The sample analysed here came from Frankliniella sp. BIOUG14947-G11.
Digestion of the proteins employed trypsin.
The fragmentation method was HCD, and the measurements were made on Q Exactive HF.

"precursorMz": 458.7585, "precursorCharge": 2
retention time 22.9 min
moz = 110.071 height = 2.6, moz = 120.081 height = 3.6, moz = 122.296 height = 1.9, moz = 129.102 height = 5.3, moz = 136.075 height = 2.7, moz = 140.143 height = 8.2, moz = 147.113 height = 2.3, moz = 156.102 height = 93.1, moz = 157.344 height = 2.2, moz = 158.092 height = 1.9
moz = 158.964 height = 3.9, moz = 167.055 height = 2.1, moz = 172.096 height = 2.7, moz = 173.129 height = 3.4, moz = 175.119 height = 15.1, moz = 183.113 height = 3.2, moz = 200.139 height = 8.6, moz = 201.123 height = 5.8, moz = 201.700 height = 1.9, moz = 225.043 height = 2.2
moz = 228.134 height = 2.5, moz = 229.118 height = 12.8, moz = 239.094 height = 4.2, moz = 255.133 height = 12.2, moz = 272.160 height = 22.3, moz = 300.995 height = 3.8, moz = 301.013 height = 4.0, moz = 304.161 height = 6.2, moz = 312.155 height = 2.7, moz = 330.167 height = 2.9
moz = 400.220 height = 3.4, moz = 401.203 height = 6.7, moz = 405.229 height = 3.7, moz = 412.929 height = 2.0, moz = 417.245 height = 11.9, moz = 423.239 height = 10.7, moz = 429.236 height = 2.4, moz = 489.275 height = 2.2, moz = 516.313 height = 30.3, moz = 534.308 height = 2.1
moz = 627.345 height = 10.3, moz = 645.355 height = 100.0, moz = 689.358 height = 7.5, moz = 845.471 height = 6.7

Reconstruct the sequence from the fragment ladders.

Precursor m/z = 458.7585, charge = 2+, neutral mass = 915.502 Da.

y-ion ladder, read starting at the C-terminus, from H2O plus a proton (19.018):
y1 175.119: +156.101 = R
y2 304.161: +129.042 = E
y3 417.245: +113.084 = L/I
y4 516.313: +99.068 = V
y5 645.355: +129.042 = E
y 845.471: +200.116 = maybe L/I + S, or T + V; order not shown
Mass difference, last y ion to MH+: 71.04 = A

Reading from the N-terminal end, the b series starts at a proton (1.007):
b 272.160: +271.153 = a stretch that the mass alone does not identify
b 401.203: +129.043 = E

Sequence with mass gaps: A<200.116>EVLER. Any L could be I.

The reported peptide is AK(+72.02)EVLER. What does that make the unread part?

200.116 Da is K(+72.02), whose residues add up to 200.116.
Calculated mass 915.503 Da; observed 915.502 Da.

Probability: 0.90
Ions assigned: 158.092 y1-NH3, 175.119 y1, 201.123 EV-CO internal, 229.118 EV internal, 255.133 b2-NH3, 272.160 b2, 304.161 y2, 312.155 K(+72.02)E-H2O internal, 330.167 K(+72.02)E internal, 400.220 y3-NH3, 401.203 b3, 417.245 y3, 423.239 y6^2, 429.236 K(+72.02)EV internal, 516.313 y4, 627.345 y5-H2O, 645.355 y5, 845.471 y6